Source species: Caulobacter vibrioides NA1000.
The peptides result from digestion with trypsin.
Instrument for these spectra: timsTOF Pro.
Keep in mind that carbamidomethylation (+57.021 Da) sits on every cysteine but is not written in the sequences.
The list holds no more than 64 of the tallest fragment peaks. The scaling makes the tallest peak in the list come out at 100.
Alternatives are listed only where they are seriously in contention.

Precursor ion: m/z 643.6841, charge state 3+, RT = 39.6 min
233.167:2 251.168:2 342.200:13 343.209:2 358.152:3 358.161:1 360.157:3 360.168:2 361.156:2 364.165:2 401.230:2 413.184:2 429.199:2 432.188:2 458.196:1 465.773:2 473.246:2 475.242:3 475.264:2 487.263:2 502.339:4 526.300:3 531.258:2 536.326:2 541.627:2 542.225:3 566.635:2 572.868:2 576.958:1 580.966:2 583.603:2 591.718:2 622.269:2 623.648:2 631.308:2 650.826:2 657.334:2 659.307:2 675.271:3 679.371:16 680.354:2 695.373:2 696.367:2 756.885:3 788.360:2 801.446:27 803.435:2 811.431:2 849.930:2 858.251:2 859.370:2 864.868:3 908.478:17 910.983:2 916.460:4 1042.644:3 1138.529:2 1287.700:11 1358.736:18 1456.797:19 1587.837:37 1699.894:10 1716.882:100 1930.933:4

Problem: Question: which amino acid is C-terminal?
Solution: Arginine, R.

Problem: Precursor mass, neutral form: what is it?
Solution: Neutral mass: 1928.030 Da; formula: (m/z − 1.00728) × 3.

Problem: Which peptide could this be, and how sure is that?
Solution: IVEMVAEDLKPSDILTR - 0.99

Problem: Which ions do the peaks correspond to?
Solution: 342.200 b3; 358.161 internal EDL; 360.157 internal VEM; 401.230 y7++; 429.199 internal AEDL; 473.246 b4; 502.339 y4; 679.371 y12++; 801.446 y7; 849.930 y15-H2O++; 908.478 y16++; 1042.644 y9; 1456.797 y13; 1587.837 y14; 1716.882 y15

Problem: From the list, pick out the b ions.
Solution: b3 and b4.

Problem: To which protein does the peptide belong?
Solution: Dihydroxy-acid dehydratase (CA606_06105, A0A290MWG7), residues 247 to 263.

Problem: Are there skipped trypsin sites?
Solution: It has none.